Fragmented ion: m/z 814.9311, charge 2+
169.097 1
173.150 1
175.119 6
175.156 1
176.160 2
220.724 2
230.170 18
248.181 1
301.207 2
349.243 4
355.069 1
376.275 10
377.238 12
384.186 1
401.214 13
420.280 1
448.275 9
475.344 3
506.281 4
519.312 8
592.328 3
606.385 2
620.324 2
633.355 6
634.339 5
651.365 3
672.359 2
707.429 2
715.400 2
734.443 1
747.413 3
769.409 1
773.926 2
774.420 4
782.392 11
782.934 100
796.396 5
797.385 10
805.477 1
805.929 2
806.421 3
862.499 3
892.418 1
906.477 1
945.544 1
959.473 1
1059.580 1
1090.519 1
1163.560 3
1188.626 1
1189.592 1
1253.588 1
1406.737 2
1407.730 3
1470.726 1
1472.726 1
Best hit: [TMT6plex]-FENM[Oxidation]GAQMVK[TMT6plex]
Match confidence: firm
Competing matches: none in contention
Calculated monoisotopic mass: 1627.8468 Da
Intensity explained: 60%
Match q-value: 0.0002
Organism: Oceanidesulfovibrio marinus
Measured neutral mass: 1627.848 Da
Order taken from the database: none
Assigned peaks:
* 230.170 = intact tag
* 349.243 = a1
* 376.275 = y1
* 377.238 = b1
* 475.344 = y2
* 506.281 = b2
* 592.328 = a3
* 606.385 = y3
* 620.324 = b3
* 734.443 = y4
* 782.934 = precursor-64^2+
* 805.477 = y5
* 805.929 = precursor-18^2+
* 806.421 = precursor-17^2+
* 862.499 = y6
* 945.544 = y7-64
* 959.473 = b7-64
* 1059.580 = y8-64
* 1090.519 = b8-64
* 1188.626 = y9-64
* 1189.592 = b9-64
* 1253.588 = b9

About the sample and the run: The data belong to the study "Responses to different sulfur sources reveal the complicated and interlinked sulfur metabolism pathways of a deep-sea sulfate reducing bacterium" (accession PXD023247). Biological source: Oceanidesulfovibrio marinus. Sample details: run type: fraction series; strain: CS1; material: cells. Proteins were subjected to digestion with trypsin. Fragmentation: HCD; instrument: Q Exactive Plus.